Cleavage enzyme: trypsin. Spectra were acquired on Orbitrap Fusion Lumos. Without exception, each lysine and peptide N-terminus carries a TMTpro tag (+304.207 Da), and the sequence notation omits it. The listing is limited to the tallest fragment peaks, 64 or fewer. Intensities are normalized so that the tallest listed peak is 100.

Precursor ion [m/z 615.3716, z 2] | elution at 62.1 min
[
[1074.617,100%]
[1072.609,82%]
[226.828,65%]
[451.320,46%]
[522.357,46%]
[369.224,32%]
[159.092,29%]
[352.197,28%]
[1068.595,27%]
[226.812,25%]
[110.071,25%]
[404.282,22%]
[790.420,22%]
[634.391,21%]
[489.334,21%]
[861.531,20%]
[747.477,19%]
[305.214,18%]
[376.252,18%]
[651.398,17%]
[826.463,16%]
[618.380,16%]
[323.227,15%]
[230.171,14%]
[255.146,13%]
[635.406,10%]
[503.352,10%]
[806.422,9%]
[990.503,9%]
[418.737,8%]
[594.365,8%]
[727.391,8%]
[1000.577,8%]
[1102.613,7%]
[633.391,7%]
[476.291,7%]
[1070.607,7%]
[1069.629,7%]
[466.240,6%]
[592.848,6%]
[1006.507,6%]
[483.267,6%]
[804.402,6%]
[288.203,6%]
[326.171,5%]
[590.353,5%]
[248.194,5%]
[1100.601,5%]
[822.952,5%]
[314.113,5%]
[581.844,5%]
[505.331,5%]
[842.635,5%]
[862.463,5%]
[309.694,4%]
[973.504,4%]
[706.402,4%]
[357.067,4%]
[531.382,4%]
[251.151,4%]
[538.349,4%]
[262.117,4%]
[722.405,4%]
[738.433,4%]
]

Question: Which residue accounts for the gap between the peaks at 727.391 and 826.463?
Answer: The step is 99.072; valine (V) has residue mass 99.068 and matches it.

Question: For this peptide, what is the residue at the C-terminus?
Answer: R (arginine).

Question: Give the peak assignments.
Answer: 255.146 y(2)-NH3; 305.214 whole tag; 352.197 y(3)-NH3; 369.224 y(3); 404.282 b(1); 466.240 y(4)-NH3; 483.267 y(4); 503.352 b(2); 634.391 b(3); 727.391 y(6); 747.477 b(4); 826.463 y(7)

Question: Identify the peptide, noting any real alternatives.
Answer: VVMLNPPR 0.99